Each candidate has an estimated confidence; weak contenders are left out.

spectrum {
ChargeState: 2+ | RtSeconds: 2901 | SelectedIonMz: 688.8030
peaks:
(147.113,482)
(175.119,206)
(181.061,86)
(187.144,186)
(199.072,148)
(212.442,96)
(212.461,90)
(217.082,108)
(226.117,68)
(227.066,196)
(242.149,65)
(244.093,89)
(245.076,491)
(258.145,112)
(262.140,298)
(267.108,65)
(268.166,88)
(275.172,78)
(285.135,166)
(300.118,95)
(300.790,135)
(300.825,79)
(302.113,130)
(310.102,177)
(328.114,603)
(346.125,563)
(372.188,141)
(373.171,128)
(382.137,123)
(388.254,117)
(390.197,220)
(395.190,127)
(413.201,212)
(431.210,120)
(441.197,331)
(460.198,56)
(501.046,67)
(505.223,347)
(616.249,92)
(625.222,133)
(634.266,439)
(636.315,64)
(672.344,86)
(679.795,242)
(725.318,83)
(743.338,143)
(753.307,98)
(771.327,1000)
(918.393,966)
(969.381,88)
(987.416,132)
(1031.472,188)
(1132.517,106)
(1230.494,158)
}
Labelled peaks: y1 +K (147.113) | y2 +D (262.140) | y3 +Q (390.197) | y4 +D (505.223) | y5 +E (634.266) | y6 +H (771.327) | y7 +F (918.393) | y8 +L (1031.472) | y9 +T (1132.517) | b2 +ED (245.076) | b3 +T (346.125) | b6 +LFH (743.338) | b8 +ED (987.416) | b10 +QD (1230.494) | y3-H2O (372.188) | y3-NH3 (373.171) | y5-H2O (616.249) | y6-H2O (753.307) | b2-H2O (227.066) | b3-H2O (328.114) | b4-H2O (441.197) | b6-H2O (725.318) | b8-H2O (969.381) | a2 (217.082) | prec-H2O²⁺ (679.795) | int DQ (244.093) | int HE (267.108) | int FH (285.135) | int HED (382.137)
First choice: EDTLFHEDQDK - 0.99
Modified residues: none; Precursor error: +1.6 ppm; Explained intensity: 74%; Backbone bonds with an ion: 9 of 10; Precursor neutral mass: 1375.591 Da

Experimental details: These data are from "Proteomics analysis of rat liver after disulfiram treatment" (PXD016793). The sample under study is from Rattus norvegicus. Experimental condition: strain: Sprague-Dawley; material: liver; treatment: disulfiram; dose: 100 mg/kg body weight; medium: standard diet; time: 12 weeks. Digestion protease: trypsin. Instrument = Q Exactive; fragmentation = HCD.